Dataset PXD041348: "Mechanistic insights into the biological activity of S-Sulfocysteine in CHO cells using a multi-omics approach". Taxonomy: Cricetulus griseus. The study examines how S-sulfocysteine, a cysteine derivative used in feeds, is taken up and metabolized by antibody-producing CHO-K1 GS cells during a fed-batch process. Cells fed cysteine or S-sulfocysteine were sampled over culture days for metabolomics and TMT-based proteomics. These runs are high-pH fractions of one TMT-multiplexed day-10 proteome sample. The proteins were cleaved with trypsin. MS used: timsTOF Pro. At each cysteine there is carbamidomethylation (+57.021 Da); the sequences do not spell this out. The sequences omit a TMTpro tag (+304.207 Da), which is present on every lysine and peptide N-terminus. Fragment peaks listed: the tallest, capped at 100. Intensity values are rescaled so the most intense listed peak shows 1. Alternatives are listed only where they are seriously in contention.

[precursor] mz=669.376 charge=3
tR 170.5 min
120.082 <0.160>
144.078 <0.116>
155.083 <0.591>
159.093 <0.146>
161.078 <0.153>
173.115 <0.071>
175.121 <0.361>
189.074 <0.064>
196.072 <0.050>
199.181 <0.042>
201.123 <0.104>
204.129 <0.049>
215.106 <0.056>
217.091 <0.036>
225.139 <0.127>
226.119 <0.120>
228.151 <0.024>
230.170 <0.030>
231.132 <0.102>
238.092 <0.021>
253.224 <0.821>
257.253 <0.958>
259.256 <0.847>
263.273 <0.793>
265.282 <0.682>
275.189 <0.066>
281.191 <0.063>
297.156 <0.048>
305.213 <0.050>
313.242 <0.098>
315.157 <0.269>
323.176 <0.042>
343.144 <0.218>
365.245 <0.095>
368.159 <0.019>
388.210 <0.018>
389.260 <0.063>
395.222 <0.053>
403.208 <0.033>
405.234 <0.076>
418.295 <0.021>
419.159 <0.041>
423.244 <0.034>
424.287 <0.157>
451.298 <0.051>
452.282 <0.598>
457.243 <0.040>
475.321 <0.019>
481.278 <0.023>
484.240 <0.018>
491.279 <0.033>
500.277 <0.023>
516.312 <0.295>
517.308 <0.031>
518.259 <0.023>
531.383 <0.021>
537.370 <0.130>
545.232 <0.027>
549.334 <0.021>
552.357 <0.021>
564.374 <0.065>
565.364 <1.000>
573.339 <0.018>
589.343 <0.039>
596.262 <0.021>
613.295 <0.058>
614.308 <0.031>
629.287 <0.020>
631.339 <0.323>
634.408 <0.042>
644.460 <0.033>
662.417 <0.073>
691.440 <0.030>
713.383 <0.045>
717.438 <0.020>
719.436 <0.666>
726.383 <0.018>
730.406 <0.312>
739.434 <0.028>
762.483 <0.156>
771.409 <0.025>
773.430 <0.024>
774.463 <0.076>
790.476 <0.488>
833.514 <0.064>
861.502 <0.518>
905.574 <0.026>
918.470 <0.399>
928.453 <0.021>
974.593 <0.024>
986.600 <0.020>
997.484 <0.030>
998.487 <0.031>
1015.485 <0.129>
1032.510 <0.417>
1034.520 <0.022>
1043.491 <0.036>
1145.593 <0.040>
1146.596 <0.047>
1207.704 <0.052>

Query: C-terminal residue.
R (arginine).

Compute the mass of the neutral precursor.
Applying (m/z − 1.00728) × 3 yields 2005.106 Da.

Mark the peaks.
175.121 [y1 +R], 516.312 [y4 +LLD], 631.339 [y5 +D], 730.406 [y6 +V], 918.470 [y8 +GM], 1032.510 [y9 +N], 1145.593 [y10 +L], 452.282 [b1 +F], 565.364 [b2 +I], 662.417 [b3 +P], 719.436 [b4 +G], 790.476 [b5 +A], 974.593 [b7 +AL], 614.308 [y5-NH3], 713.383 [y6-NH3], 1015.485 [y9-NH3], 424.287 [a1], 537.370 [a2], 691.440 [a4], 762.483 [a5], 226.119 [int(PGA)], 297.156 [int(PGAA)], 120.082 [imm. F], 305.213 [tag ion], 1146.596 [y10 13C]

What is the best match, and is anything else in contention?
  FIPGAALNGMVDLLDR (prob. 99%)

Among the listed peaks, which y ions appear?
y1, y4, y5, y6, y8, y9 and y10.

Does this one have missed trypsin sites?
None.

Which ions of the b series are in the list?
b1, b2, b3, b4, b5 and b7.

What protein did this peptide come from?
Isoleucine--tRNA ligase, mitochondrial (Iars2, A0A8C2MXZ6), residues 501 to 516; the same sequence is also encoded elsewhere (other genes: 1).